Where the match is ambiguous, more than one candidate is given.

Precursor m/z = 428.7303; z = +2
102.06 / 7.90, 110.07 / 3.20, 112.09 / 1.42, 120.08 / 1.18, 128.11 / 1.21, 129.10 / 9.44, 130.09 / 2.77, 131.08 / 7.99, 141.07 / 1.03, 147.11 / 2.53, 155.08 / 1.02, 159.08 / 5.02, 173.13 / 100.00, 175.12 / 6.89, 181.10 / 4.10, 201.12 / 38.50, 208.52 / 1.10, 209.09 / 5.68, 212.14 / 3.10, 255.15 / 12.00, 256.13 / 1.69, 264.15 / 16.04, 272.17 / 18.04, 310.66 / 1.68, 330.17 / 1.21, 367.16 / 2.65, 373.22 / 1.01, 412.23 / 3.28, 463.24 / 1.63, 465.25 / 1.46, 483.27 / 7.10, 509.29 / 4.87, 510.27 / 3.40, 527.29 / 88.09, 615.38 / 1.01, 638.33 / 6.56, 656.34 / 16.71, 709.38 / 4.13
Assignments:
175.12 → y1+ +R
272.17 → y2+ +P
373.22 → y3+ +T
527.29 → y5+ +PG
264.15 → y5++
656.34 → y6+ +E
201.12 → b2+ +SL
330.17 → b3+ +E
255.15 → y2-NH3+
412.23 → y4-H2O+
509.29 → y5-H2O+
510.27 → y5-NH3+
638.33 → y6-H2O+
173.13 → a2+
131.08 → internal GT-CO
141.07 → internal GT-H2O
155.08 → internal PG
159.08 → internal GT
256.13 → internal PGT
102.06 → immonium E
112.09 → immonium R-NH3
Peptide candidates:
1) SLEPGTPR (secure, 99%)
Molecular formula: C36H61N11O13 | Theoretical neutral mass: 855.4450 Da | Precursor mass error: +1.2 ppm | Bond coverage: 5 of 7 | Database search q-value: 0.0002 | Taxon: Homo sapiens | Neutral mass: 855.446 Da | Residues the ladder does not order: S1-L2, P4-G5

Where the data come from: Sample species: Homo sapiens. Conditions of this sample: run type: fraction series; material: kidney cortex biopsy, pooled; fraction: gel slice 16. Proteins were digested with trypsin. These spectra were measured on Q Exactive HF.